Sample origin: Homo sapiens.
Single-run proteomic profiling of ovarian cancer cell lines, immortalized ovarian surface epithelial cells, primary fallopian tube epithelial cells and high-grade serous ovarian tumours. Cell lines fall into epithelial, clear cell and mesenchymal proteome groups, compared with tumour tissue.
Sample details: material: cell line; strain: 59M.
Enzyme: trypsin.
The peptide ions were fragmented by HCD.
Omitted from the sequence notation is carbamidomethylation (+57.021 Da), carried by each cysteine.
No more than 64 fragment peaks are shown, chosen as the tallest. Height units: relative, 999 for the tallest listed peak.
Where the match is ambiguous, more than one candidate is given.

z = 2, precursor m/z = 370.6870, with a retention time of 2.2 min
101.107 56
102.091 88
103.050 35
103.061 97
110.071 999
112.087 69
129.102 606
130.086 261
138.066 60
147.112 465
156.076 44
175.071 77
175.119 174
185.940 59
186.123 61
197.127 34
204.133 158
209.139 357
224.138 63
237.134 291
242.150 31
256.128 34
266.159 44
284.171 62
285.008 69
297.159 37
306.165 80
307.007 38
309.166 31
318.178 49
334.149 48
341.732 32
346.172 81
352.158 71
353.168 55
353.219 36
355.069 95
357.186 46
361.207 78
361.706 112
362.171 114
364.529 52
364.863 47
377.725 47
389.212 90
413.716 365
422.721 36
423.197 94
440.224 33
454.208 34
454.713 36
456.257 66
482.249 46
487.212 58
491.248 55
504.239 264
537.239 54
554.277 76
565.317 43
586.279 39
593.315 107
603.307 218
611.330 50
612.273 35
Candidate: HVDANGK
Estimated confidence: 0.99
Formula: C30H49N11O11 | Calculated mass: 739.3613 Da | Error: -2.5 ppm | Share of listed intensity explained: 60% | Protein's organism: Homo sapiens | Precursor neutral mass: 739.359 Da | Residues whose order the peaks leave open: none
Ions assigned: immonium K at 101.11, immonium H at 110.07, y1-H2O at 129.10, y1-NH3 at 130.09, y1 at 147.11, y2-H2O at 186.12, y2 at 204.13, a2 at 209.14, b2 at 237.13, y3 at 318.18, b3-H2O at 334.15, b3 at 352.16, precursor-NH3^2 at 362.17, y4 at 389.21, b4 at 423.20, y5-NH3 at 487.21, y5 at 504.24, b5 at 537.24, y6-NH3 at 586.28, y6 at 603.31